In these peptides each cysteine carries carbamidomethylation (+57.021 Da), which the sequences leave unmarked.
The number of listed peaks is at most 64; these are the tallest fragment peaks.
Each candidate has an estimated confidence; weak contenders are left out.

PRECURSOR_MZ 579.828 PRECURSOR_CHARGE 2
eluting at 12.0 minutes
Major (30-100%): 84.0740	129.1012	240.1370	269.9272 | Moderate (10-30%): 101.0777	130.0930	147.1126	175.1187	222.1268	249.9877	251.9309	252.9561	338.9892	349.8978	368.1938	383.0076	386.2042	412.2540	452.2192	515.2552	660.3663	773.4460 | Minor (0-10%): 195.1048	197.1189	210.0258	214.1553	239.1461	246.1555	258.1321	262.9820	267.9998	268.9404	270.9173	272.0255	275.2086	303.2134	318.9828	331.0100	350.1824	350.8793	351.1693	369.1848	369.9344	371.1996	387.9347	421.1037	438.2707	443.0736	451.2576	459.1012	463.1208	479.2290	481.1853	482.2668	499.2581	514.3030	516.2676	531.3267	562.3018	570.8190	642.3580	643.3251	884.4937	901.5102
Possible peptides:
* EKQIEQQKK, near certain
Mods: none; Monoisotopic mass: 1157.6404 Da; Share of listed intensity explained: 36%; Backbone bonds with an ion: 6 of 8
Ion assignments:
* 129.1012 = y1-H2O
* 240.1370 = b2-H2O
* 660.3663 = y5
* 147.1126 = y1
* 773.4460 = y6
* 386.2042 = b3
* 368.1938 = b3-H2O
* 275.2086 = y2
* 482.2668 = b4-NH3
* 884.4937 = y7-NH3
* 514.3030 = y4-NH3
* 901.5102 = y7
* 451.2576 = y7 2+
* 531.3267 = y4
* 570.8190 = p-H2O 2+
* 642.3580 = y5-H2O

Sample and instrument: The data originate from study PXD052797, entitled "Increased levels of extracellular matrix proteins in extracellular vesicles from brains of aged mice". The sample was prepared from Mus musculus. The study asks how aging changes the amount and protein cargo of extracellular vesicles in the mouse brain. EV fractions were isolated from hemibrains of 4-, 12- and 22-month-old mice (6 per age, both sexes) and profiled by label-free proteomics. Sample conditions: strain: C57BL/6J; material: brain extracellular vesicles. Protease for the digest: trypsin. Instrument used: Q Exactive HF.